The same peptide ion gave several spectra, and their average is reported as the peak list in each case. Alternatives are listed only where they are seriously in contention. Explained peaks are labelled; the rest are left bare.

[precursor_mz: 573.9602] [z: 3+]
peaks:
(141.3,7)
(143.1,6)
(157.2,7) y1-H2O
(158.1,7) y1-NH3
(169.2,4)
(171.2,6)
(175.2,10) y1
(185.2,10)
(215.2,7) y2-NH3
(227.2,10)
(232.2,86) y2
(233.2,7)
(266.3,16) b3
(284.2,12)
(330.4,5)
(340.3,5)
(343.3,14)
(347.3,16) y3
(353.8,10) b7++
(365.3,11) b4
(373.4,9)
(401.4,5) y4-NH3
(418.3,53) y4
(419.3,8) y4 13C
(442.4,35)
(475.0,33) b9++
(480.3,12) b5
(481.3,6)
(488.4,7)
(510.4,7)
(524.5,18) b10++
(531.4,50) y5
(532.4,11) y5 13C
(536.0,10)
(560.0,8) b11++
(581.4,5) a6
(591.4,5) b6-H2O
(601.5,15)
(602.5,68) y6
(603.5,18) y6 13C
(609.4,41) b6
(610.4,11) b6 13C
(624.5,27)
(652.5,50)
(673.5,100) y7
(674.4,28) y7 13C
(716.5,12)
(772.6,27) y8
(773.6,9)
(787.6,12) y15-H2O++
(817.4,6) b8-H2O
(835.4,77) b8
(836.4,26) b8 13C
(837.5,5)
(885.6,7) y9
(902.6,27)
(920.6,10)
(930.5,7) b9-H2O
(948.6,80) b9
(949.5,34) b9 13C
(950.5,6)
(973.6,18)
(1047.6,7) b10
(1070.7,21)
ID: GAHVDEPELVAALADGR 0.99
Calculated monoisotopic mass: 1718.8588 Da | Cleavages seen: 14 of 16

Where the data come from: The specimen is from Zea mays. Fragmented by HCD. Fragments were measured at unit resolution, so match them within 0.5 m/z.